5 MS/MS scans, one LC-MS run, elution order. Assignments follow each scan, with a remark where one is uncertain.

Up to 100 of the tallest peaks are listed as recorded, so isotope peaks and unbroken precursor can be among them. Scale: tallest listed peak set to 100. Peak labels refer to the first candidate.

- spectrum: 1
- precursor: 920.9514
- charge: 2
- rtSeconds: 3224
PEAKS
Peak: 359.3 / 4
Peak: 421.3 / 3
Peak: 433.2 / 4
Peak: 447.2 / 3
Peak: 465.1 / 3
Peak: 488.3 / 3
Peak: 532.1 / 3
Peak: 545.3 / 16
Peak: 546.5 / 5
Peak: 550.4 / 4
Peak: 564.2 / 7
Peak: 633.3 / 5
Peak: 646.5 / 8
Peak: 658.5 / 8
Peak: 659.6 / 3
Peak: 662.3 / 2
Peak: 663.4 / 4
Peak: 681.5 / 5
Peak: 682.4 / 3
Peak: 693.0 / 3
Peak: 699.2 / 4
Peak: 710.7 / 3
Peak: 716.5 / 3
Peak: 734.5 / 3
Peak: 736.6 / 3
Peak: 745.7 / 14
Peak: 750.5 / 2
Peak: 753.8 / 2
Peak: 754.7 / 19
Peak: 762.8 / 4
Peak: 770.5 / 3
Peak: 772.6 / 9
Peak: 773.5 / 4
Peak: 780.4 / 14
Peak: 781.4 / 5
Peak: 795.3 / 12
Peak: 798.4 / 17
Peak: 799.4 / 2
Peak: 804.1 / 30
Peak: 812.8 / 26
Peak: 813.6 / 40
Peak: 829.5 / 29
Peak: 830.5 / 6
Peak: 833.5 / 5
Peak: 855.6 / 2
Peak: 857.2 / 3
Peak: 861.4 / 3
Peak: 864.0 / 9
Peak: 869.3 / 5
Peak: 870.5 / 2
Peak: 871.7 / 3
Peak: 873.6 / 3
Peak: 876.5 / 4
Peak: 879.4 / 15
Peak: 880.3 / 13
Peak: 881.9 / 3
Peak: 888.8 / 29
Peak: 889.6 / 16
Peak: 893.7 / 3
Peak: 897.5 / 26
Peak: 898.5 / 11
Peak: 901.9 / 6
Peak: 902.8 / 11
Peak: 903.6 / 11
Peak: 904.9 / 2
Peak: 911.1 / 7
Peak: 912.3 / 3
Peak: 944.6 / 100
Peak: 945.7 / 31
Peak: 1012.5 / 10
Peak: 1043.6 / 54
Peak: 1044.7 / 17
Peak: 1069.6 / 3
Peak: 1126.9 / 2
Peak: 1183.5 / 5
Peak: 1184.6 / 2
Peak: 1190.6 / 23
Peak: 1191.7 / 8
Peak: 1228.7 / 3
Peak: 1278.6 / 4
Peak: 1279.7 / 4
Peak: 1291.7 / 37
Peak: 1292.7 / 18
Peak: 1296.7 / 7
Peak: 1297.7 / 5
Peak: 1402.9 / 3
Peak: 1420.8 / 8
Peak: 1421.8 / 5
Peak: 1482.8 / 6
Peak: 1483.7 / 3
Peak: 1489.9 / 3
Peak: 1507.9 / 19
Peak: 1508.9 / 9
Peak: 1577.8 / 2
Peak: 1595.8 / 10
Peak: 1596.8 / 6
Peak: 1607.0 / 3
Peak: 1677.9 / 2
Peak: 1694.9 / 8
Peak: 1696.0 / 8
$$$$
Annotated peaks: 359.3 [y3], 421.3 [b4], 488.3 [y4], 545.3 [y5], 546.5 [y5 isotope], 550.4 [b5], 633.3 [b6-H2O], 646.5 [y12++], 658.5 [y6], 659.6 [y6 isotope], 745.7 [y14-H2O++], 754.7 [y14++], 772.6 [y7], 773.5 [y7 isotope], 780.4 [b7-H2O], 781.4 [b7-H2O isotope], 798.4 [b7], 799.4 [b7 isotope], 804.1 [y15++], 829.5 [y8], 830.5 [y8 isotope], 879.4 [b8-H2O], 897.5 [b8], 898.5 [b8 isotope], 944.6 [y9], 945.7 [y9 isotope], 1012.5 [b9], 1043.6 [y10], 1044.7 [y10 isotope], 1069.6 [b10], 1183.5 [b11], 1184.6 [b11 isotope], 1190.6 [y11], 1191.7 [y11 isotope], 1278.6 [b12-H2O], 1291.7 [y12], 1292.7 [y12 isotope], 1296.7 [b12], 1297.7 [b12 isotope], 1420.8 [y13], 1421.8 [y13 isotope], 1482.8 [b14], 1483.7 [b14 isotope], 1489.9 [y14-H2O], 1507.9 [y14], 1508.9 [y14 isotope], 1577.8 [b15-H2O], 1595.8 [b15], 1596.8 [b15 isotope], 1607.0 [y15], 1694.9 [b16], 1696.0 [b16 isotope]
Candidate: YAVSETM(+15.99)VN(+0.98)GNLGEIVK, high
Precursor error: -2.3 ppm
Measured neutral mass: 1839.888 Da
Residues whose order the peaks leave open: Y1-A2

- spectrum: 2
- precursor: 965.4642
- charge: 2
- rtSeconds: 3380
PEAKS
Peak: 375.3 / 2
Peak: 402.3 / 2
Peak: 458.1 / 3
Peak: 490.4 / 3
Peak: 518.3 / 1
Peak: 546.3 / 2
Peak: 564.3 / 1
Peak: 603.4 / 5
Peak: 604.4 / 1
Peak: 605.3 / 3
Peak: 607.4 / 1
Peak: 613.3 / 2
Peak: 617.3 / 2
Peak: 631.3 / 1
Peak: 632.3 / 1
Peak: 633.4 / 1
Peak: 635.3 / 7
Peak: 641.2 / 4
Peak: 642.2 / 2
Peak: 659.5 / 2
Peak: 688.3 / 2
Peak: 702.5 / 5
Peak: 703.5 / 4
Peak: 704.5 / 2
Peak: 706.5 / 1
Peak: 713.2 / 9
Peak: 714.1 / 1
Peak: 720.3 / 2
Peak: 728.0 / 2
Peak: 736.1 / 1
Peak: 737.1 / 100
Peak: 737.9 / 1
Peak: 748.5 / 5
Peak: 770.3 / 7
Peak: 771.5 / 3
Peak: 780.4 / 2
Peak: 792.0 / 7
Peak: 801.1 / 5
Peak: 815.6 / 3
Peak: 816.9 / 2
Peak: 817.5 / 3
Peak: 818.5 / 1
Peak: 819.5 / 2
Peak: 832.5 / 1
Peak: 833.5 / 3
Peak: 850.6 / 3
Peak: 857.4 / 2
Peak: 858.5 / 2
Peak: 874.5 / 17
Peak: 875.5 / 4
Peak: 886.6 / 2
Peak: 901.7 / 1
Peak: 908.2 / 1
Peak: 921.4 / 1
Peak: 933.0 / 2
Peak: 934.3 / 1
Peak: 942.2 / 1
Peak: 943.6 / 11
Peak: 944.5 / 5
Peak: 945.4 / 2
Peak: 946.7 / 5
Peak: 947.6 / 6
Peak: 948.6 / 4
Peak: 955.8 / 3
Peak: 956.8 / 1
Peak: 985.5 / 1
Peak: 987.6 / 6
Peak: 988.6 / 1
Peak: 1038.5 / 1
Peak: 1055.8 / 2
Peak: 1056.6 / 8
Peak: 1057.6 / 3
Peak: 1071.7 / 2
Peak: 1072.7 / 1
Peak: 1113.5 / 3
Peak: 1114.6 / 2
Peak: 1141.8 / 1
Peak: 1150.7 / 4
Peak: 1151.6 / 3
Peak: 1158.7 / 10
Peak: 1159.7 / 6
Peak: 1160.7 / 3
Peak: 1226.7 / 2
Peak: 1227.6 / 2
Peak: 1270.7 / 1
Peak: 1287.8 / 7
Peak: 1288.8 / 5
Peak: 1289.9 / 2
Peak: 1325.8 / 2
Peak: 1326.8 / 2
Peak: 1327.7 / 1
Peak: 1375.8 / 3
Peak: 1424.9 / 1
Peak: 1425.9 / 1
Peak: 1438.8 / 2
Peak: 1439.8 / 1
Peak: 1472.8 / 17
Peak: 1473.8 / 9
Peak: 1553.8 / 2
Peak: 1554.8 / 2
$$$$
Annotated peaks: 458.1 [b4], 605.3 [y5], 635.3 [b6-NH3], 737.1 [y13++], 801.1 [y14++], 817.5 [y7], 818.5 [y7 isotope], 850.6 [y15++], 857.4 [y8-NH3], 874.5 [y8], 875.5 [y8 isotope], 943.6 [b8], 944.5 [b8 isotope], 987.6 [y9], 988.6 [y9 isotope], 1056.6 [b9], 1057.6 [b9 isotope], 1113.5 [b10], 1114.6 [b10 isotope], 1150.7 [y10], 1151.6 [y10 isotope], 1375.8 [y12], 1472.8 [y13], 1473.8 [y13 isotope]
Candidate: N(+0.98)DVQPPQYLGPDSTIER, fairly high; else NDVQ(+0.98)PPQYLGPDSTIER, very low
Localization is not certain.
Precursor error: +1.2 ppm
Measured neutral mass: 1928.914 Da
Residues whose order the peaks leave open: N1-D2, P6-Q7, P11-D12, S13-R17

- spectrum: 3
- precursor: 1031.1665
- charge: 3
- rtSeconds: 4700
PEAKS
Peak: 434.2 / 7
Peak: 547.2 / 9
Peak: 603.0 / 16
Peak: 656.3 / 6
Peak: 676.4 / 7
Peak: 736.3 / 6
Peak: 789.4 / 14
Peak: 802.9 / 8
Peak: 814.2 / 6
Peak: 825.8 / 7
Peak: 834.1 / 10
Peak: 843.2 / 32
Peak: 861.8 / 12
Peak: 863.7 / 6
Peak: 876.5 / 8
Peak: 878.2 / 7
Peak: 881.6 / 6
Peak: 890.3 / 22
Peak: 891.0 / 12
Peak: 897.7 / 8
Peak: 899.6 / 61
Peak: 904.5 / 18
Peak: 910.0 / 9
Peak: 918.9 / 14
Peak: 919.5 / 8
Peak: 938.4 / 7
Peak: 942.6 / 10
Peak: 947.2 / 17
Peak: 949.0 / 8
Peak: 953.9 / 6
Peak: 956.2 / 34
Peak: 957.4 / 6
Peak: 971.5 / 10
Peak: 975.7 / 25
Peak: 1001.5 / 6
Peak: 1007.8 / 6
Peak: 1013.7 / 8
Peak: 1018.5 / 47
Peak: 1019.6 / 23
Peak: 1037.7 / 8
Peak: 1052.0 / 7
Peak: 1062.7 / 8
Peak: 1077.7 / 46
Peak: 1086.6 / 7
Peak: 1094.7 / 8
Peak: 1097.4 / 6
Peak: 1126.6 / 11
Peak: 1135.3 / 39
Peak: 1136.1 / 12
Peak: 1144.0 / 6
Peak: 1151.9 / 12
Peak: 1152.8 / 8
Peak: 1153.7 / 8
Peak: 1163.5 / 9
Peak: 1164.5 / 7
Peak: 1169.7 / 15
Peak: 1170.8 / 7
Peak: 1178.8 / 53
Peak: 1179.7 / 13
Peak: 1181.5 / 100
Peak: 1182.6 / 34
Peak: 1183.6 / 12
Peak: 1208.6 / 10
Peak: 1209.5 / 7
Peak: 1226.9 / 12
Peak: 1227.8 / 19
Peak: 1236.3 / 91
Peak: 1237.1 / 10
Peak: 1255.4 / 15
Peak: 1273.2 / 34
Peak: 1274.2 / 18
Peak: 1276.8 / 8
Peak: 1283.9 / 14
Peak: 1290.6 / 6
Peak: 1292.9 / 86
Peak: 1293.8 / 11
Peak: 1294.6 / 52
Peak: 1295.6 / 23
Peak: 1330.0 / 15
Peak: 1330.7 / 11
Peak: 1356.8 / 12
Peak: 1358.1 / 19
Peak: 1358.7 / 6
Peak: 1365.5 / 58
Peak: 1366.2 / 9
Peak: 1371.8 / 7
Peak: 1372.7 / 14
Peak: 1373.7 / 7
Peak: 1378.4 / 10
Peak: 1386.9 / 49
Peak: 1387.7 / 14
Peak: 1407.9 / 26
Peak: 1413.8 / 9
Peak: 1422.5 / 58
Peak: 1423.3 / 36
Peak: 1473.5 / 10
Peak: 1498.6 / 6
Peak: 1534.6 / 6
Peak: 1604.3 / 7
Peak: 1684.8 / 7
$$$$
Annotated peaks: 434.2 [y4], 547.2 [y5], 676.4 [y6], 736.3 [b7], 789.4 [y7], 834.1 [b16-H2O++], 843.2 [b16++], 899.6 [b17++], 904.5 [y8], 910.0 [y16-H2O++], 918.9 [y16++], 938.4 [b9], 956.2 [b18++], 975.7 [y17++], 1001.5 [y9-NH3], 1018.5 [y9], 1019.6 [y9 isotope], 1037.7 [b19++], 1077.7 [y19++], 1094.7 [b20++], 1135.3 [y20++], 1151.9 [b21++], 1163.5 [y10-H2O], 1169.7 [y21-H2O++], 1178.8 [y21++], 1181.5 [y10], 1182.6 [y10 isotope], 1208.6 [b22++], 1236.3 [y22++], 1255.4 [b12], 1273.2 [b23++], 1292.9 [y23++], 1294.6 [y11], 1295.6 [y11 isotope], 1330.0 [b24++], 1358.1 [y24++], 1365.5 [b25++], 1386.9 [y25++], 1407.9 [y12], 1413.8 [b26-H2O++ or y26-NH3++], 1422.5 [y26++ or b26++], 1473.5 [b27++], 1498.6 [b14], 1684.8 [b16]
Candidate: TFAGMLDSN(+0.98)GFIDKGEIIYNDLELADTK, high
Precursor error: +1.1 ppm
Measured neutral mass: 3090.478 Da
Residues whose order the peaks leave open: T1-A3, G10-F11, D13-K14, G15-E16, D26-T27

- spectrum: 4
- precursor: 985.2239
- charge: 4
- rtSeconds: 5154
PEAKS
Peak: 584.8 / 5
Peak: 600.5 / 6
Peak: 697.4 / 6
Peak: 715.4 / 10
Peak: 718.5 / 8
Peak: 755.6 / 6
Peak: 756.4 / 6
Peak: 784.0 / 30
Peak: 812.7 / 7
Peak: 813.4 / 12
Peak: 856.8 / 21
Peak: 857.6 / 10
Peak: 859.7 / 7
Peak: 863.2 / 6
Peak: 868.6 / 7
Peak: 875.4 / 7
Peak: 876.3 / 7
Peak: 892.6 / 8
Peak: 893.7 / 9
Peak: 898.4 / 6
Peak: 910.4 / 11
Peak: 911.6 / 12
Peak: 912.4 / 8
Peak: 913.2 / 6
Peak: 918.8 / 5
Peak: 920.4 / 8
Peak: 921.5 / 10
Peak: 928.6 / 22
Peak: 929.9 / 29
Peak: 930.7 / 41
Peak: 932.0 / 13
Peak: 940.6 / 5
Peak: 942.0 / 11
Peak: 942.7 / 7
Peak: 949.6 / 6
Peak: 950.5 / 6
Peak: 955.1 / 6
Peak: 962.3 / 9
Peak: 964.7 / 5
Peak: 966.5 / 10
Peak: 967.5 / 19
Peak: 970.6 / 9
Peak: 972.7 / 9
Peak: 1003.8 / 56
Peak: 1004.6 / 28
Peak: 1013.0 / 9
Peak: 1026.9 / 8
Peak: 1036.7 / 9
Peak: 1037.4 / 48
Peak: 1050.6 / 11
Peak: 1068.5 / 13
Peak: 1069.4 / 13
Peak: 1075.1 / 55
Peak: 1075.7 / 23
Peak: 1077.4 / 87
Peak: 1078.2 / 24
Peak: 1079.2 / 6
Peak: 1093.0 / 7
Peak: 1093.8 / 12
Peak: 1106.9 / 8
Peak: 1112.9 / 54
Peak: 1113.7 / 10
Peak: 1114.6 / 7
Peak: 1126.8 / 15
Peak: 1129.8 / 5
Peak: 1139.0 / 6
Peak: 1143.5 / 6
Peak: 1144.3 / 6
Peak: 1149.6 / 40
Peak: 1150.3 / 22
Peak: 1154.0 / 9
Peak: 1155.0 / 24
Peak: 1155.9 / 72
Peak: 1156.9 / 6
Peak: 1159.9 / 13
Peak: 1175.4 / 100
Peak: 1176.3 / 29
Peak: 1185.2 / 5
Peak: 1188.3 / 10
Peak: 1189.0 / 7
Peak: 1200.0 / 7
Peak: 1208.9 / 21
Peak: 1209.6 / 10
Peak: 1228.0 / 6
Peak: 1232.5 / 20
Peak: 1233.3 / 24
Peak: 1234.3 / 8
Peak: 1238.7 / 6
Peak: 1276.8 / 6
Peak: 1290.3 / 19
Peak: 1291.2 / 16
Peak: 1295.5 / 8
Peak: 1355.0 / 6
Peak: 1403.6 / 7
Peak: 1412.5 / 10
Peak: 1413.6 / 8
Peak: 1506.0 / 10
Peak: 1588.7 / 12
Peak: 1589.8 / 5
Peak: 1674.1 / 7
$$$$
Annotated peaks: 697.4 [b7-H2O], 715.4 [b7], 813.4 [y14++], 910.4 [b9-H2O], 921.5 [y8], 928.6 [b9], 930.7 [y16++], 966.5 [b18++], 967.5 [b10-H2O], 1003.8 [y17++], 1037.4 [y27+++], 1075.1 [y28+++], 1077.4 [y18++], 1112.9 [y29+++], 1113.7 [b20++], 1155.9 [y30+++], 1175.4 [y20++], 1233.3 [y21++], 1506.0 [y26++], 1588.7 [b15], 1589.8 [b15 isotope]
Candidate: DGTTVQLNVGEDEDDPVFFFSDLLIHLAAEQ(+0.98)MDKK, low; else DGTTVQLNVGEDEDDPVFFFSDLLIHLAAEQMDKK with an M+1 precursor, very low
Deamidation and a 13C precursor both add about 1 Da.
Measured neutral mass: 3936.866 Da

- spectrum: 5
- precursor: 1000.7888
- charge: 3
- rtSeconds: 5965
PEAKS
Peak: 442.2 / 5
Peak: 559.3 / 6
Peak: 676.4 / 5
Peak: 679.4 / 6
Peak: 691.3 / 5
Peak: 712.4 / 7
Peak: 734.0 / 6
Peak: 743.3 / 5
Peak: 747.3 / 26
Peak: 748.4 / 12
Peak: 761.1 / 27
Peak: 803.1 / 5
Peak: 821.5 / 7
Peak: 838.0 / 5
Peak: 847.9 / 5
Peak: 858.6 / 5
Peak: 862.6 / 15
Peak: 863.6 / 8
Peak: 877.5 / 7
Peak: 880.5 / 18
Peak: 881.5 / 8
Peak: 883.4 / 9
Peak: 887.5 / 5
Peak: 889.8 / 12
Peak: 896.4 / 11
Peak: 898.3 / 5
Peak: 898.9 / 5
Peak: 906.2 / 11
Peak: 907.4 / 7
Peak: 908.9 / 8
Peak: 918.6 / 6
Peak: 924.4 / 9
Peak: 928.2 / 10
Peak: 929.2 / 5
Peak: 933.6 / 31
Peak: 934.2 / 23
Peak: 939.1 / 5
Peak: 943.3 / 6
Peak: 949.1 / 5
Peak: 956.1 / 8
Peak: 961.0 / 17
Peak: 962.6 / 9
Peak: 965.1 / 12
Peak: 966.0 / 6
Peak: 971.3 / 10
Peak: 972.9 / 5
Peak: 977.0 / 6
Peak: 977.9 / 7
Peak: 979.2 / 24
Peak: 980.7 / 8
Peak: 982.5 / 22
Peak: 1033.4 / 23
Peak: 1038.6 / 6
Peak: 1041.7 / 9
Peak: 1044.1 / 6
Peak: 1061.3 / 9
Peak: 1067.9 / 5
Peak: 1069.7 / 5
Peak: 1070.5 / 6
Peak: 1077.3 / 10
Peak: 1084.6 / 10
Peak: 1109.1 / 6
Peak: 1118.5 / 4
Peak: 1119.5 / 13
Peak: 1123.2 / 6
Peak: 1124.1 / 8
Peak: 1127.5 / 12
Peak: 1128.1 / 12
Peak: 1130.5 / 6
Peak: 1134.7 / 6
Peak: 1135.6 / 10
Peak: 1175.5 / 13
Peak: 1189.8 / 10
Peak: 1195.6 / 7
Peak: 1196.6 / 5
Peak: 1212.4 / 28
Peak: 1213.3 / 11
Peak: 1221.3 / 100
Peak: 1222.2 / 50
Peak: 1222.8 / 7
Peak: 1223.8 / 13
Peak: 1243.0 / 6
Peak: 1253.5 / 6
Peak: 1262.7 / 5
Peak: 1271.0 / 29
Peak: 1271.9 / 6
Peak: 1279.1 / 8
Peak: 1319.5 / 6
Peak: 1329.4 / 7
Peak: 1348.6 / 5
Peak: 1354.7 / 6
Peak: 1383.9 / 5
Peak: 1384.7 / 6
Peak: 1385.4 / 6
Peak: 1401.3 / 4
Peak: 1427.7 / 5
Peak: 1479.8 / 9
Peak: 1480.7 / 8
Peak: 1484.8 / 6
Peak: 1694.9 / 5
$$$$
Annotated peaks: 747.3 [y7], 748.4 [y7 isotope], 761.1 [b15++], 889.8 [b17++], 924.4 [b18-H2O++], 933.6 [b18++], 934.2 [y27+++], 943.3 [y9-H2O], 961.0 [y9], 1041.7 [y20++], 1061.3 [b21-NH3++ or b21-H2O++], 1127.5 [b22++], 1212.4 [y23-H2O++], 1221.3 [y23++], 1271.0 [y24++]
Candidate: AESGDVPVYHHTGAVEQ(+0.98)SSSVDGDETLGR, low; else AESGDVPVYHHTGAVEQSSSVDGDETLGR with an M+1 precursor, very low
Deamidation and a 13C precursor both add about 1 Da.
Measured neutral mass: 2999.345 Da

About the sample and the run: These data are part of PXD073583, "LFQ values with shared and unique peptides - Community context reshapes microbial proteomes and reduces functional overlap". Conditions of this sample: medium: YCFA medium. Protein cleavage by trypsin. Fragmentation technique: CID. Fragment masses are of low resolution, good to about 0.5 m/z.